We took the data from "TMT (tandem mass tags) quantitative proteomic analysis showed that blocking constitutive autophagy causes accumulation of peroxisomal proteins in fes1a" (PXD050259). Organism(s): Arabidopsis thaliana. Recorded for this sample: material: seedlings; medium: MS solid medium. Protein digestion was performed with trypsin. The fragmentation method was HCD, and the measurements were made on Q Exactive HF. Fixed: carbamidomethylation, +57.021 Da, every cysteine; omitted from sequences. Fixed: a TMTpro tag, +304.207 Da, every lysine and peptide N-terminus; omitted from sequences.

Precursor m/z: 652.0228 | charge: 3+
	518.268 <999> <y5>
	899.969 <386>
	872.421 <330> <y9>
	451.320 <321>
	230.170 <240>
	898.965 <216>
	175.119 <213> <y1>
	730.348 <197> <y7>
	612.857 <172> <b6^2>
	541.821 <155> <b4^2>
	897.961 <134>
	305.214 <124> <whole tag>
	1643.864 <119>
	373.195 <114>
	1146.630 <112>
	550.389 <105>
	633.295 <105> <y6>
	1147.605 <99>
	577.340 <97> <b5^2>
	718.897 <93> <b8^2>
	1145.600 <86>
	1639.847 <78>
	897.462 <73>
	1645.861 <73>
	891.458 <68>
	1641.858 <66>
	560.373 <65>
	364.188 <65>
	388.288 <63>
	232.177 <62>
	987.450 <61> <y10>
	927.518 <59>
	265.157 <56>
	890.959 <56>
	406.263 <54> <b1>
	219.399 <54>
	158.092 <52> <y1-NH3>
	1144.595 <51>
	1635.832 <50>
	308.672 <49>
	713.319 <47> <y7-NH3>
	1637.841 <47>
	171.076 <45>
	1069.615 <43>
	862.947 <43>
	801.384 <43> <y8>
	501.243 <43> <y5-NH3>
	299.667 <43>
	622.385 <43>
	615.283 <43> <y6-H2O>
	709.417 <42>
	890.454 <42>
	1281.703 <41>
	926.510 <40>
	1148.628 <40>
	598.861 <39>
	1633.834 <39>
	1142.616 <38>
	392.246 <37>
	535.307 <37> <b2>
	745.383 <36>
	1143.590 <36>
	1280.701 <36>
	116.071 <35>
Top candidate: TEKDAAPN(deam)ANSAR, 99%
Elemental formula: C69[13C]14H138N20[15N]4O29; Calculated mass: 1953.0413 Da; Explained intensity: 44%; Bond coverage: 9 of 12; Measured neutral mass: 1953.047 Da; Stretches of unproven order: A9-A12